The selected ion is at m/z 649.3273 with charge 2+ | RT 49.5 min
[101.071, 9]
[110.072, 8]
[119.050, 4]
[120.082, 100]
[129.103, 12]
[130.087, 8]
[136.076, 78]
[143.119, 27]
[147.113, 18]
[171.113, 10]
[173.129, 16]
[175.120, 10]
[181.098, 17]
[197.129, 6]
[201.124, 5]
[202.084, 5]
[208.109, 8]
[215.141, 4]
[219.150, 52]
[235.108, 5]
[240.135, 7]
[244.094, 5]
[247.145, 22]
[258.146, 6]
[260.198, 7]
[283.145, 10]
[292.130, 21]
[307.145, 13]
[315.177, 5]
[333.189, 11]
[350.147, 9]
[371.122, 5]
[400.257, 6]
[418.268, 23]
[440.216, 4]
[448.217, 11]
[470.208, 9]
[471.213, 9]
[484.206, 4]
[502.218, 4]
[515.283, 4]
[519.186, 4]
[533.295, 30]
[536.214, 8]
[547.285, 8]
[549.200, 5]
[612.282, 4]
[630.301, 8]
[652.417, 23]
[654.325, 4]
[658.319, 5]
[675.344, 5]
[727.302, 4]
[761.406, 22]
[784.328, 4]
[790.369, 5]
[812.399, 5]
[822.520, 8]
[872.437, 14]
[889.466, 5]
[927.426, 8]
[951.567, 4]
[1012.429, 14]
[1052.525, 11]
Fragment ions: Imm-Y at 136.076; a2 at 143.119; y1 at 147.113; y2 at 307.145; y1-18 at 129.103; b2 at 171.113; y3 at 470.208; y8 at 927.426; y1-17 at 130.087; b3-18 at 240.135; b3 at 258.146; y7 at 812.399; DGA internal at 244.094
Assignment: GISIDGATLYC(+57.02)K
ID confidence: high, 99%
Modifications: carbamidomethylation on C11
Formula: C56H92N14O19S
Calculated monoisotopic mass: 1296.6384 Da
Precursor mass error: +1.3 ppm
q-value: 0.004
Neutral mass: 1296.640 Da

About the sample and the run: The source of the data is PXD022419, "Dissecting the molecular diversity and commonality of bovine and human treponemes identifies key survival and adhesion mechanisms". Recorded for this sample: organism: Treponema sp. T19; material: cell pellet. Cleaved with trypsin. MS used: Q Exactive.